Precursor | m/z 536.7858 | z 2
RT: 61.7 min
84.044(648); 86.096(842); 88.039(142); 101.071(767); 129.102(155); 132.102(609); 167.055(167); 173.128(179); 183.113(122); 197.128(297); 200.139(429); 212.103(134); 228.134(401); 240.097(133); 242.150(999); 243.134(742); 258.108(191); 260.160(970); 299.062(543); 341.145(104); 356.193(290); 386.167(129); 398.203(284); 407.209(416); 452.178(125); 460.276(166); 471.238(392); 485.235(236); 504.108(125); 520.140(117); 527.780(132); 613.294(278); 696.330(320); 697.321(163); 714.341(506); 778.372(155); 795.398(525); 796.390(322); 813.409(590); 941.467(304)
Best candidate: NLQEQTVQL
Assignment confidence: confident
Elemental formula: C45H77N13O17 | Monoisotopic mass: 1071.5560 Da | Error: +0.9 ppm | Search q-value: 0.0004 | Protein: Nucleoprotein TPR (TPR, P12270) | Species: Homo sapiens | Neutral mass: 1071.557 Da | Order taken from the database: N1-L2
Peak labels: 242.150 [y2-18], 260.160 [y2], 86.096 [immonium L/I], 101.071 [immonium Q], 243.134 [y2-17], 84.044 [immonium E-18], 132.102 [y1], 813.409 [b7], 795.398 [b7-18], 714.341 [b6], 200.139 [a2], 228.134 [b2], 796.390 [b7-17], 696.330 [b6-18], 941.467 [b8], 356.193 [b3], 613.294 [b5], 485.235 [b4], 258.108 [internal QE], 460.276 [y4], 697.321 [b6-17], 240.097 [internal QE-18], 527.780 [p-18^2], 386.167 [internal QEQ]

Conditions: Species of origin: Homo sapiens. Sample conditions: run type: fraction series; strain: SK-N-MC expressing HLA-A*02:01; material: cells; health: Ewing sarcoma; treatment: interferon gamma; dose: 100 IU/mL; time: 24 h; extract: HLA class I peptides (bb7.2 immunoprecipitation); fraction: 7. Digestion protocol: none (no protease). The instrument in this experiment was Orbitrap Fusion; ions were fragmented by HCD.